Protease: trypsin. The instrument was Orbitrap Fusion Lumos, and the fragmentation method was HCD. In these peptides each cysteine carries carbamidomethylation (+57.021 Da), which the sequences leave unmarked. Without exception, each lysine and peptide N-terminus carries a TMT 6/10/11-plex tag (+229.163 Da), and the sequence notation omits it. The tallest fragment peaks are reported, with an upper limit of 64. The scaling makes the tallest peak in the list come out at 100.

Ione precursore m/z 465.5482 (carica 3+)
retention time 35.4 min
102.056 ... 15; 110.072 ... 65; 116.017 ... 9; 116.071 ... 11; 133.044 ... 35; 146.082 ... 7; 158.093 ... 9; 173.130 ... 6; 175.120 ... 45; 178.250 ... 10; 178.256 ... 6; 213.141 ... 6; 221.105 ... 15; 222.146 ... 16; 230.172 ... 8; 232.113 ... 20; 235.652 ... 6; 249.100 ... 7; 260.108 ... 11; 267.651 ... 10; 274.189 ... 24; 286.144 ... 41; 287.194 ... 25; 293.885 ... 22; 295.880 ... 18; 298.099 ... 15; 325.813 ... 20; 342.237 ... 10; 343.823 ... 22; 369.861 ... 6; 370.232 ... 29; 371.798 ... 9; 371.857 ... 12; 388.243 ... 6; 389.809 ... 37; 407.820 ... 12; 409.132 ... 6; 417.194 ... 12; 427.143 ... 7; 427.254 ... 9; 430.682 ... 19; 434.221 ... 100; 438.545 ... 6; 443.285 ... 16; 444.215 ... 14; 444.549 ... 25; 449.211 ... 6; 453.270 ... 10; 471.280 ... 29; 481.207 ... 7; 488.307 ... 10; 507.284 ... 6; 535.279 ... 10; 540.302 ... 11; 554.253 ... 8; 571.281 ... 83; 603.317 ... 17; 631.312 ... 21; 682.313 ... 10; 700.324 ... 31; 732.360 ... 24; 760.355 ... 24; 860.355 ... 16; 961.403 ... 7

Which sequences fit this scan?
GM(ox)TCEHCVR
Probability correct: 0.98

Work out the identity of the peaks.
{"y(4)": 571.28, "imm(H)": 110.07, "y(1)": 175.12, "y(4)^2": 286.14, "imm(C(cam))": 133.04, "y(5)": 700.32, "b(2)-CH4SO": 370.23, "b(3)-CH4SO": 471.28, "b(1)": 287.19, "y(2)": 274.19, "b(5)-CH4SO": 760.36, "b(4)-CH4SO": 631.31, "int(CV-CO)": 232.11, "y(6)^2": 430.68, "y(6)": 860.36, "imm(E)": 102.06, "int(HC)": 298.10, "p-CH4SO^3": 444.22, "y(3)-NH3": 417.19, "int(CV)": 260.11, "b(3)": 535.28, "y(5)-H2O": 682.31, "y(1)-NH3": 158.09, "intact tag": 230.17, "y(4)-NH3": 554.25, "b(6)^2": 481.21, "int(CEH)": 427.14, "a(3)": 507.28, "int(CEH-H2O)": 409.13}

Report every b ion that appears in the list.
b1, b3 and b6.

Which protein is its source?
Copper-exporting P-type ATPase (Dhaf_3727, B8FRI3), residues 95 to 103.